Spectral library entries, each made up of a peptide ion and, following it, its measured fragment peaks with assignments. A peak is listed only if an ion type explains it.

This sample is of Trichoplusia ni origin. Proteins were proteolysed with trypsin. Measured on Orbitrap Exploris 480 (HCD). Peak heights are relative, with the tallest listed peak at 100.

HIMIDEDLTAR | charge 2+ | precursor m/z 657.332
158.093 1 y1-NH3
175.120 10 y1
217.138 3 internal IM-CO
223.157 85 a2
245.134 2 internal IM
246.158 1 y2
251.152 36 b2
330.180 2 y3-NH3
347.206 2 y3
364.182 16 b3-H2O
382.193 5 b3
460.290 14 y4
467.282 2 a4
473.191 1 internal IDED
495.280 2 b4
575.318 5 y5
610.306 2 b5
648.326 1 precursor-H2O++
704.362 15 y6
819.389 16 y7
854.376 2 b7
932.474 17 y8
1045.502 1 y9-H2O
1046.491 1 y9-NH3
1063.515 100 y9
1176.599 25 y10
Match probability: 99%

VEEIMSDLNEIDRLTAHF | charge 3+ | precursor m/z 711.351
120.082 7 imm F
197.130 8 internal LT-H2O
201.124 94 a2
209.104 6 internal AH
215.140 30 internal LT
229.120 100 b2
231.099 7 internal EE-CO
241.084 6 internal EE-H2O
243.136 10 internal EI
259.094 25 internal EE
285.137 7 y2-H2O
303.147 50 y2
334.109 19 internal MSD
358.163 61 b3
372.178 6 internal EEI
374.184 9 y3
447.193 5 internal IMSD
588.317 7 y5
608.316 7 y10++
664.856 12 y11++
722.371 6 y12++
744.416 7 y6
765.889 33 y13++
766.389 40 y13++ M+1
831.410 29 y14++
831.909 39 y14++ M+1
859.449 11 y7
952.477 13 y16++
972.542 11 y8
1101.587 13 y9
1215.624 19 y10
1328.701 7 y11
1443.738 9 y12
1513.754 5 y13-NH3
1530.767 21 y13
Match probability: 99%

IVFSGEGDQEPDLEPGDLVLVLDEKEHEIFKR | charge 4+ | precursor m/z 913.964
120.082 5 imm F
175.120 11 y1
185.166 23 a2
213.088 32 internal PD
213.161 24 b2
258.110 5 internal QE
270.111 14 internal PGD
326.174 12 internal PDL
383.195 16 internal PGDL
455.216 20 internal EPDL
482.266 15 internal PGDLV
563.373 4 y4
595.350 8 internal PGDLVL
608.330 5 y9++
633.328 6 b6
713.063 21 y18+++
713.399 33 y18+++ M+1
722.392 11 y11++
771.925 13 y12++
805.375 5 b8
828.463 26 y13++
864.471 5 y22+++
869.006 4 y14-H2O++
877.998 17 y14++
933.439 8 b9
934.543 7 y15++
935.047 13 y15++ M+1
958.523 7 y7
1020.569 14 y17++
1060.089 5 y18-H2O++
1062.486 21 b10
1069.094 100 y18++
1086.617 5 y8
1124.616 5 y19-H2O++
1133.621 13 y19++
1215.661 10 y9
1274.565 14 b12
1296.199 20 y22++
1296.700 43 y22++ M+1
1330.688 12 y10
1443.775 17 y11
1444.774 18 y11 M+1
1542.837 12 y12
1655.920 15 y13
Match probability: 99%

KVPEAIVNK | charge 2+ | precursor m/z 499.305
129.103 100 y1-H2O
130.087 2 y1-NH3
147.114 4 y1
199.109 4 internal PE-CO
200.177 3 a2
210.162 4 b2-H2O
211.145 2 b2-NH3
227.104 6 internal PE
228.172 7 b2
244.131 2 y2-NH3
261.158 7 y2
298.142 14 internal PEA
314.173 1 internal EAI
360.226 9 y3
385.726 27 y7++
397.210 2 internal VPEA
411.226 14 internal PEAI
473.312 2 y4
510.295 10 internal PEAIV
544.349 10 y5
624.339 3 internal PEAIVN
673.393 7 y6
752.437 2 y7-H2O
753.418 3 y7-NH3
770.446 55 y7
869.518 3 y8
Match probability: 99%

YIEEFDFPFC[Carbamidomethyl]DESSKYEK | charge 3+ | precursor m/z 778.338
120.082 40 imm F
129.103 11 y1-H2O
130.087 5 y1-NH3
133.044 3 imm C(cam)
136.077 100 imm Y
147.114 8 y1
215.140 3 internal IE-CO
217.135 10 internal FP-CO
231.099 7 internal EE-CO
235.109 6 internal FD-CO
241.083 6 internal EE-H2O
243.135 6 internal IE
245.130 7 internal FP
249.161 96 a2
258.146 4 y2-H2O
259.094 15 internal EE
263.104 16 internal FD
276.157 5 y2
277.156 19 b2
374.137 7 internal EFD-H2O
388.153 7 internal EEF-H2O
392.147 6 internal EFD
405.160 3 internal PFC[Carbamidomethyl]
406.164 4 internal EEF
406.200 6 b3
410.174 3 internal FDF
439.221 8 y3
520.189 5 internal PFC[Carbamidomethyl]D
521.191 10 internal EEFD
567.319 3 y4
573.246 3 y9++
646.781 3 y10++
649.233 3 internal PFC[Carbamidomethyl]DE
654.353 4 y5
686.303 3 y11-H2O++
695.308 34 y11++
741.383 8 y6
768.842 15 y12++
870.426 8 y7
899.891 3 y14++
985.454 11 y8
1028.936 3 y16++
1145.484 18 y9
1292.554 14 y10
1371.599 3 y11-H2O
1372.599 4 y11-H2O M+1
1389.608 56 y11
1536.675 5 y12
1651.697 3 y13
1652.703 4 y13 M+1
Match probability: 99%